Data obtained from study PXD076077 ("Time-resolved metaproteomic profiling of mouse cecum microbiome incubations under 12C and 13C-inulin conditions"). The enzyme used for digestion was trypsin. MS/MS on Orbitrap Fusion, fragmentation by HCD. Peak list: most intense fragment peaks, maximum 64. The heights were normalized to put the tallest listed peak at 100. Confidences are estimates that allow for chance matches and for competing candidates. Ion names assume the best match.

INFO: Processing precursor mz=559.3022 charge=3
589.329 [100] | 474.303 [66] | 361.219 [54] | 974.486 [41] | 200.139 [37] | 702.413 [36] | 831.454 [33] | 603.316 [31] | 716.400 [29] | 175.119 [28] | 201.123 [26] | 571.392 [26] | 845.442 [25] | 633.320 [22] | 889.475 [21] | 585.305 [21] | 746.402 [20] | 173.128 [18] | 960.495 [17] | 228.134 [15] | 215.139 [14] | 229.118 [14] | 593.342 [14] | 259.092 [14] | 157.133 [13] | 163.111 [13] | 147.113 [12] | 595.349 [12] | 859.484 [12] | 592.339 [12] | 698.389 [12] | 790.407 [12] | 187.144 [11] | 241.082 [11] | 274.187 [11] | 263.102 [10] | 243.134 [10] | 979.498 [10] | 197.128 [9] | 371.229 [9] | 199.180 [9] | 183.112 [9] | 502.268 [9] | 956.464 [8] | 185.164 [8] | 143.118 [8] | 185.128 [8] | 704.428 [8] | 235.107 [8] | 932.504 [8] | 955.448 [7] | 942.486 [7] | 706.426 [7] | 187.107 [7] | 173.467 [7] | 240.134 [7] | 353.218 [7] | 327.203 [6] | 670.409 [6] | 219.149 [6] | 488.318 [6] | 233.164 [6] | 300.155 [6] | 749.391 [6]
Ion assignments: int LS-CO (173.128); y1 (175.119); int LS-H2O (183.112); int SV (187.107); int TI-CO (187.144); int TI-H2O (197.128); int LS (201.123); int TI (215.139); int LD (229.118); int EE-H2O (241.082); int LE (243.134); int EE (259.092); y2 (274.187); b3-H2O (353.218); y3 (361.219); b3 (371.229); y4 (474.303); b4 (502.268); b5-H2O (585.305); y5 (589.329); b5 (603.316); b6-H2O (698.389); y6 (702.413); b6 (716.400); y7 (831.454); b7 (845.442); y8-H2O (942.486); y8 (960.495); b8 (974.486)
Peptide matches: {"KLEMTIEELDLSVR": "99%"}
Modified residues: none
Explained intensity: 63%
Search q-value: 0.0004
Residues whose order the peaks leave open: K1-E3